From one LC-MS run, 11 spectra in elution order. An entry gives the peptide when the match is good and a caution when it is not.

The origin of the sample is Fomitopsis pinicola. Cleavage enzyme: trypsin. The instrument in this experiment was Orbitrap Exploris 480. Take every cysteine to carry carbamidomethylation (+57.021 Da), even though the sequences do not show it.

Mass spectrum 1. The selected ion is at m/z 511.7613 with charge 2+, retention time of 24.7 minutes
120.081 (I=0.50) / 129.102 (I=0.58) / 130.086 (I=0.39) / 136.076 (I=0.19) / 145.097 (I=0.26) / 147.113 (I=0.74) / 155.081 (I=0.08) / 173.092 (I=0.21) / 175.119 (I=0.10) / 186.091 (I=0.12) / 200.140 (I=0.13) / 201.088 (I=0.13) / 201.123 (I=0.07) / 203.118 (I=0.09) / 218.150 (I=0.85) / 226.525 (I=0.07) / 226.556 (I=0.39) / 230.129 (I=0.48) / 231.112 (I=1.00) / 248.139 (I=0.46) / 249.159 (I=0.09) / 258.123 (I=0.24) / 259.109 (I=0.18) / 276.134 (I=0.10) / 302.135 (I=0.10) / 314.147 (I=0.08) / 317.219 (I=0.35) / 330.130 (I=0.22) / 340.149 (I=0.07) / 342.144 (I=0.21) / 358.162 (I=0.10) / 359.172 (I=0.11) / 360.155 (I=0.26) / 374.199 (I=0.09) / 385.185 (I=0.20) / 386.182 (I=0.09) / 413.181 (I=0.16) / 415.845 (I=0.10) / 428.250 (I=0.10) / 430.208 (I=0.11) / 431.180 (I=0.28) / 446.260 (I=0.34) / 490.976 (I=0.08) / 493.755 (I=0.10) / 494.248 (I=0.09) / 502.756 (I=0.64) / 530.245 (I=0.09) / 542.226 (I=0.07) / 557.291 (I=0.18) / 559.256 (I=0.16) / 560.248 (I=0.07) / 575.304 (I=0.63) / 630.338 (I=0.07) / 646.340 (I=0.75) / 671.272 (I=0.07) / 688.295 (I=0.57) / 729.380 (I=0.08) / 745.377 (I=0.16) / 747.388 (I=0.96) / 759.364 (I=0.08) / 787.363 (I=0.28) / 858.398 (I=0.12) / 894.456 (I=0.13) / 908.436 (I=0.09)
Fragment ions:
147.11  y1 +K
218.15  y2 +A
317.22  y3 +V
446.26  y4 +E
575.30  y5 +E
646.34  y6 +A
747.39  y7 +T
374.20  y7(2+)
894.46  y8 +F
276.13  b2 +QF
129.10  y1-18
130.09  y1-17
200.14  y2-18
201.12  y2-17
428.25  y4-18
557.29  y5-18
729.38  y7-18
258.12  b2-18
259.11  b2-17
359.17  b3-18
360.16  b3-17
430.21  b4-18
559.26  b5-18
688.30  b6-18
787.36  b7-18
858.40  b8-18
248.14  a2
502.76  parent-18(2+)
145.10  internal TA-28
155.08  internal TA-18
173.09  internal TA
201.09  internal AE
302.14  internal TAE
330.13  internal AEE
340.15  internal EEV-18
358.16  internal EEV
431.18  internal TAEE
120.08  imm. F
Matches: {"QFTAEEVAK": "near certain"}

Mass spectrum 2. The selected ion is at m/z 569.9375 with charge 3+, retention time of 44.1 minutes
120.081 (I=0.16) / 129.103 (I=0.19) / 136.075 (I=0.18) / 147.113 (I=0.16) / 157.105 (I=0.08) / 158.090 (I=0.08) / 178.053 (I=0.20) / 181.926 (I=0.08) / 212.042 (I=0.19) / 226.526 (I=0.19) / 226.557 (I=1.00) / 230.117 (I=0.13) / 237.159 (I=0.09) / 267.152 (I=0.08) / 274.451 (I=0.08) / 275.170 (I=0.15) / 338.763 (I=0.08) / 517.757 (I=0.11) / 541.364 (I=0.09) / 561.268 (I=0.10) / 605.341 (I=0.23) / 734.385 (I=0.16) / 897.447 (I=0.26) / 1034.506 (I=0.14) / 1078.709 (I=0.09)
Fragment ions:
605.34  y5
734.39  y6 +E
897.45  y7 +Y
1034.51  y8 +H
517.76  y8(2+)
230.12  b2 +TQ
158.09  y1-17
136.08  imm. Y
Matches: {"TQSDLEHYEPIYGR": "very likely"}

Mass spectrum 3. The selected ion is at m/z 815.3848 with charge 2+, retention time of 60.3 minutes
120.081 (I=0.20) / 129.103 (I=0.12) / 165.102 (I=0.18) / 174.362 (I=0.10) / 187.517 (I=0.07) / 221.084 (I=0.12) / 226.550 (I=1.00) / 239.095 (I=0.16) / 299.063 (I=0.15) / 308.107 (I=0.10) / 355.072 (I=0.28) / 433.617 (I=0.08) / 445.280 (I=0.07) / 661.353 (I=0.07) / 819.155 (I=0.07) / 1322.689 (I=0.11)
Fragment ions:
445.28  y4
661.35  y6 +TD
308.11  b2 +FC
129.10  y1-18
120.08  imm. F
Matches: {"FCSSGLM(+15.99)AVTDIANK": "toss-up"}

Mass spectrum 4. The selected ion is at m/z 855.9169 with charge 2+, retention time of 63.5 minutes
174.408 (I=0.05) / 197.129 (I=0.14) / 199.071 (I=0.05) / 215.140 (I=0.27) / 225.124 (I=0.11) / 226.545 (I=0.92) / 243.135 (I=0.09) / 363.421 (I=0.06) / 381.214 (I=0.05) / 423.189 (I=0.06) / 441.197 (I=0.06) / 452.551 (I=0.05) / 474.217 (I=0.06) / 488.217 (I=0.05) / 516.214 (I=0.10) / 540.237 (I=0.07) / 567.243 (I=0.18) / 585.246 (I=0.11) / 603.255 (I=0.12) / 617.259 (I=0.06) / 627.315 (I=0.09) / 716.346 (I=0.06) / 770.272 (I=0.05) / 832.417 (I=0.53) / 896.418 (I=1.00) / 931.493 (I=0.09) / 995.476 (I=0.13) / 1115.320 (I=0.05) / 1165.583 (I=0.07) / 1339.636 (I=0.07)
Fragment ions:
381.21  y3 +SFK
627.32  y5 +M(+15.99)V
896.42  y8 +PGD
995.48  y9 +V
1165.58  y11 +GL
1339.64  y13 +SS
243.14  b2 +EI
603.26  b6
716.35  b7 +L
832.42  y8-64
225.12  b2-18
441.20  b4-18
585.25  b6-18
215.14  a2
197.13  internal VP
516.21  internal PGDM(+15.99)V
Matches: {"EIESSGLVPGDM(+15.99)VSFK": "near certain"}

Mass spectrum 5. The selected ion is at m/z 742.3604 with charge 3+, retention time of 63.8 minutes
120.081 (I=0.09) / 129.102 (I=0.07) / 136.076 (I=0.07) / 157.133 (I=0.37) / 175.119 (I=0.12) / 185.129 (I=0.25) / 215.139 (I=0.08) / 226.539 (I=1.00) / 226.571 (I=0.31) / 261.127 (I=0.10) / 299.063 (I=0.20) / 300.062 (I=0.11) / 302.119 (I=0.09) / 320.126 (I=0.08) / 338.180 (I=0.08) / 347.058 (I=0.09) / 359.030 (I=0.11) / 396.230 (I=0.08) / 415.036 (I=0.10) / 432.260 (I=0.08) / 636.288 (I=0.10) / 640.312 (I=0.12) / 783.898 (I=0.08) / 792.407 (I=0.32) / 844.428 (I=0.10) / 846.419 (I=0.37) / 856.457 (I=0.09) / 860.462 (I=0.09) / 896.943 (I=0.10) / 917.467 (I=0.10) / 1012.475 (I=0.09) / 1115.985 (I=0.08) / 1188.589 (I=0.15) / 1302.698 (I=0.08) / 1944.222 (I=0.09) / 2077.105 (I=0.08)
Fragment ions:
175.12  y1 +R
640.31  y10(2+)
846.42  y14(2+)
896.94  y15(2+) +T
320.13  b3 +ATM(+15.99)
302.12  b3-18
120.08  imm. F
136.08  imm. Y
Matches: {"ATM(+15.99)LTPSLDYDIFTHDGRR": "very likely"}

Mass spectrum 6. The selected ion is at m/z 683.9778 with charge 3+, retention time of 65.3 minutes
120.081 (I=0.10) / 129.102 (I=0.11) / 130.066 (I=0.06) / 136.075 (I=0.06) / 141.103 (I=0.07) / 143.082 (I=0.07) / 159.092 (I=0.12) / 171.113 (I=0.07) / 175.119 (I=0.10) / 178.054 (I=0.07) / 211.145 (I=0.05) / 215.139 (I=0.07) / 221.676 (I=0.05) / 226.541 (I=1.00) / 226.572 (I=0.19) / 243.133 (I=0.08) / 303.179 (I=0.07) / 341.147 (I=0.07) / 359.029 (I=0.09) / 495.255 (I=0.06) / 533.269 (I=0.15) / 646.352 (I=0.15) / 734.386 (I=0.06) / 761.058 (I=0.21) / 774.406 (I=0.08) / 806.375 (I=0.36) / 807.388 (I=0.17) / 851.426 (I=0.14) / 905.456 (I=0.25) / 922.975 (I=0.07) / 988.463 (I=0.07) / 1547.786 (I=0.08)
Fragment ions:
175.12  y1 +R
303.18  y2 +Q
533.27  y4 +TE
646.35  y5 +I
806.38  y6 +C
905.46  y7 +V
171.11  b2 +VA
159.09  imm. W
Matches: {"VAWSEDDDQVVCITEQR": "very likely"}

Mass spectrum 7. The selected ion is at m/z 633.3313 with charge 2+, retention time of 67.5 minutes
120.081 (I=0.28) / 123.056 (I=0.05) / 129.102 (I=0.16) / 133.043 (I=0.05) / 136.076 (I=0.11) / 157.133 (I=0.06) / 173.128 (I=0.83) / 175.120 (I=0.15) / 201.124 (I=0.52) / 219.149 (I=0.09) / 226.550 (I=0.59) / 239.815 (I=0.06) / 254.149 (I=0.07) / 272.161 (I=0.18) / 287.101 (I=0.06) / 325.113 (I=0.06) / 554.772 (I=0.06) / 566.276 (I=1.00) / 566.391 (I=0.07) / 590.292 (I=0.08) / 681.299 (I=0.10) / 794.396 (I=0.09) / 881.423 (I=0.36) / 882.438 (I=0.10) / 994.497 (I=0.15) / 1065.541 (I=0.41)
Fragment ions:
175.12  y1 +R
566.28  y4 +PYM
681.30  y5 +D
794.40  y6 +I
881.42  y7 +S
994.50  y8 +L
1065.54  y9 +A
201.12  b2 +TV
272.16  b3 +A
254.15  b3-18
173.13  a2
136.08  imm. Y
Matches: {"TVALSIDPYMR": "near certain"}

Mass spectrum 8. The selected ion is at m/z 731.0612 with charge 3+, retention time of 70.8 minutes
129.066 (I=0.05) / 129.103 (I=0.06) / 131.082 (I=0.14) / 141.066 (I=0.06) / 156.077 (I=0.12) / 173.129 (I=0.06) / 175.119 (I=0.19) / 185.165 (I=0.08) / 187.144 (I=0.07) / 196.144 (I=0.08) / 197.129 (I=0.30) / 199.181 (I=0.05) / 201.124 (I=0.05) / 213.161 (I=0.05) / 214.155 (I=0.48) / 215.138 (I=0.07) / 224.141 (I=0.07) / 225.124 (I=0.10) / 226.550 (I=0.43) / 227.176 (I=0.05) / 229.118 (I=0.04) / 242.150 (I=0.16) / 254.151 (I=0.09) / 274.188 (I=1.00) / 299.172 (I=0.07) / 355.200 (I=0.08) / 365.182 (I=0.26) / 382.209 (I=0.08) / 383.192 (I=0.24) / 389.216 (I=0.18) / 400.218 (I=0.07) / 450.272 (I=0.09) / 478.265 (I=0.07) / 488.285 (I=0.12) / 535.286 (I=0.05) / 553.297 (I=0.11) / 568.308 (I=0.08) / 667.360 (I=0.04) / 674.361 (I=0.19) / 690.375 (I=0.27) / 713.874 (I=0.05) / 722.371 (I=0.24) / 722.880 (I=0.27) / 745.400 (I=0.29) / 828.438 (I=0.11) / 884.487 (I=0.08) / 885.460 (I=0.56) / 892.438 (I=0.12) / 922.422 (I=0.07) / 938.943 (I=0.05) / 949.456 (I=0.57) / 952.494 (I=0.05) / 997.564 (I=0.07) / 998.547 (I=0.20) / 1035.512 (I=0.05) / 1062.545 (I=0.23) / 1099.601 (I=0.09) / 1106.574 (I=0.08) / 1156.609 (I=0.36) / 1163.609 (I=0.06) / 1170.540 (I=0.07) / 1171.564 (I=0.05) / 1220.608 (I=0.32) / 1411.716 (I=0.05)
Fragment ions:
156.08  y1 +H
568.31  y5
952.49  y9
227.18  b2 +IL
884.49  b8
997.56  b9 +I
1411.72  b13
1062.55  y10-18
199.18  a2
Matches: {"ILIREGDSINQGDLVVEIAH": "very likely"}
Likely interfering peptide: QLGTLGM(+15.99)AWVDVR (2+), giving y1 175.12, b2 242.15, y2 274.19, b3 299.17, y3 389.22, b4 400.22, y4 488.29, y5 674.36, y6 745.40, y7 892.44, y8 949.46, y11 1220.61

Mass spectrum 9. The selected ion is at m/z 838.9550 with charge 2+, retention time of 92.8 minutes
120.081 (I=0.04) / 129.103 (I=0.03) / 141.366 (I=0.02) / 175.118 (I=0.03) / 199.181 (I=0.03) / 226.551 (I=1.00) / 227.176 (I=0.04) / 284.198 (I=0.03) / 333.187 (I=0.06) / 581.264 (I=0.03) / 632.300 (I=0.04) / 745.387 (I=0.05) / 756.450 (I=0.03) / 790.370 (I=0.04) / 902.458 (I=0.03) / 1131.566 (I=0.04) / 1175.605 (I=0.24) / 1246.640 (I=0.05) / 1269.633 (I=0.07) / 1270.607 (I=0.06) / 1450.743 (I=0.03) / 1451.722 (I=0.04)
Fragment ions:
175.12  y1 +R
333.19  y3 +GT
632.30  y6 +SPD
745.39  y7 +L
1175.61  y11
1246.64  y12 +A
1450.74  y14 +GF
227.18  b2 +IL
284.20  b3 +G
199.18  a2
120.08  imm. F
Matches: {"ILGFAPSFVLSPDGTR": "near certain"}

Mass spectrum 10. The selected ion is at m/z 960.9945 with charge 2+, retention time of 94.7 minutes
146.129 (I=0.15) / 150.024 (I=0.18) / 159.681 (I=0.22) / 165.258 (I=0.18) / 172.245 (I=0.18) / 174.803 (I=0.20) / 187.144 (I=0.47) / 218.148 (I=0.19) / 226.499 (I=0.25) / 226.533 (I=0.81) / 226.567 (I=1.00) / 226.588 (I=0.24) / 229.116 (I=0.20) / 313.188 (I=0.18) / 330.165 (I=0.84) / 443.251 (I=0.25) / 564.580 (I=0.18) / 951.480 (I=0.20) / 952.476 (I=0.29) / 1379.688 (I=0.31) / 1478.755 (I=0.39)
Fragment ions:
218.15  y2 +AK
951.48  y9
1379.69  y13
1478.76  y14 +V
330.17  b3 +TLD
443.25  b4 +L
187.14  a2
952.48  parent-17(2+)
Matches: {"TLDLVDAEIFTADEAVAK": "very likely"}

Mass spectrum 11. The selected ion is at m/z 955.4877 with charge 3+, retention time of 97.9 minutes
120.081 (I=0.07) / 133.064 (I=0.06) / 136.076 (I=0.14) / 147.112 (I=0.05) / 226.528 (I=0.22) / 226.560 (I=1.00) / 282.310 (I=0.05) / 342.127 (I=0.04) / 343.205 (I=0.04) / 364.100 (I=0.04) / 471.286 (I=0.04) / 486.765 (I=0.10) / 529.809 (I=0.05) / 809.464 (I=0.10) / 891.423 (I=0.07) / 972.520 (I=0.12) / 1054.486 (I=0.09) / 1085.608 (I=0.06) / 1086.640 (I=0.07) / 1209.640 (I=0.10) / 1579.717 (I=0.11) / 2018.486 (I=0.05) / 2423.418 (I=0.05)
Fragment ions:
147.11  y1 +K
891.42  y7
1054.49  y8 +Y
1579.72  y13
809.46  b8
972.52  b9 +Y
486.77  b9(2+)
1085.61  b10 +I
342.13  internal PDE
120.08  imm. F
136.08  imm. Y
Matches: {"LVRPSAANYIVTPDEALYYGTEFFK": "very likely"}